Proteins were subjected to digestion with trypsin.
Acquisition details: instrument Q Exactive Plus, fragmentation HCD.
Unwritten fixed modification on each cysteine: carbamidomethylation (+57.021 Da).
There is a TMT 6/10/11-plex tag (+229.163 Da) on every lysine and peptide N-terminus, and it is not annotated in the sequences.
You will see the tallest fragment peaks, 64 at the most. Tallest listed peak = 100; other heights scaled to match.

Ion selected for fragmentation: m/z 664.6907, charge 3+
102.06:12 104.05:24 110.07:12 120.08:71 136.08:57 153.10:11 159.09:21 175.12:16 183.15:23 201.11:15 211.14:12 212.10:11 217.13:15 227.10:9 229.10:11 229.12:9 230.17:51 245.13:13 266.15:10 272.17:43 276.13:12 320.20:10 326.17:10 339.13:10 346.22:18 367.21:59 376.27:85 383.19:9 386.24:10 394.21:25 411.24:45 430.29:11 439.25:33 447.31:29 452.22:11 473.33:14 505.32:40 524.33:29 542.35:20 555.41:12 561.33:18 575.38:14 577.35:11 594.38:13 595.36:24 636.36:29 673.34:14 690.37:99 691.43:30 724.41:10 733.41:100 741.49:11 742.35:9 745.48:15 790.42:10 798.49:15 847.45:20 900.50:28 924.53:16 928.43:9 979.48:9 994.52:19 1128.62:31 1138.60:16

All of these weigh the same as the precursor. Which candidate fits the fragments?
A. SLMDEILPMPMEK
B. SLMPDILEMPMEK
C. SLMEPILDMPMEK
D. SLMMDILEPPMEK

C, SLMEPILDMPMEK.

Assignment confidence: confident
Ion assignments: y4 (733.41); b4 (690.37); y1 (376.27); y4(2+) (367.21); cleaved tag (230.17); y2 (505.32); internal-PILD (439.25); b8 (1128.62); y3 (636.36); b6 (900.50); imm M (104.05); b3 (561.33); imm E (102.06); b2 (430.29); y6 (979.48)